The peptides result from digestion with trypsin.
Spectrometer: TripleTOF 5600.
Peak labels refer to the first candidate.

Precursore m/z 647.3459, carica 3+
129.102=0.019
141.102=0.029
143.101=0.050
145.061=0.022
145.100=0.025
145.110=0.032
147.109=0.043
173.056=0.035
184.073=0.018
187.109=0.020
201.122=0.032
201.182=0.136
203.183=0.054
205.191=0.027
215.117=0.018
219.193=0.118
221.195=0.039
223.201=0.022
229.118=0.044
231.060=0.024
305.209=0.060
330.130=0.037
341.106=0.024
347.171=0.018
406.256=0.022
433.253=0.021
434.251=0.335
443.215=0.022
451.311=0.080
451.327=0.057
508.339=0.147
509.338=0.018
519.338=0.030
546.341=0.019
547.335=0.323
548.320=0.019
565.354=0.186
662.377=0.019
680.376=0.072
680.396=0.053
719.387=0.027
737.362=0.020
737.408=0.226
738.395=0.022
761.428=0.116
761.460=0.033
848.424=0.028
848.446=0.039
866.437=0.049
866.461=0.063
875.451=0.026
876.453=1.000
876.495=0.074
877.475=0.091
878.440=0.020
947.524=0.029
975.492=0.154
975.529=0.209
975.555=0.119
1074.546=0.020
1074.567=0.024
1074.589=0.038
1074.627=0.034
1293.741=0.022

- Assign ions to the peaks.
  y1 +K(+304.21): 451.311
y2 +G: 508.339
y3 +G: 565.354
y4 +N(+0.98): 680.396
y5 +G: 737.408
y6 +E: 866.461
b1 +(+304.21)-E: 434.251
b2 +L: 547.335
b4 +VD: 761.428
b5 +D: 876.453
b6 +V: 975.529
b7 +V: 1074.589
y3-NH3: 548.320
y6-H2O: 848.446
y7-H2O: 947.524
a1: 406.256
a2: 519.338
int GN(+0.98)-CO: 145.061
int GN(+0.98): 173.056
int VE-CO: 201.122
int VE: 229.118
int DD: 231.060
whole tag: 305.209
y2 isotope: 509.338

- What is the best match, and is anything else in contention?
  (+304.21)-ELVDDVVEGN(+0.98)GGK(+304.21) - 99%

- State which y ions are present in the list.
  y1, y2, y3, y4, y5 and y6.

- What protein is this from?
  Uncharacterized protein (Ahy_A04g017068, A0A445D9V5), residues 411 to 423.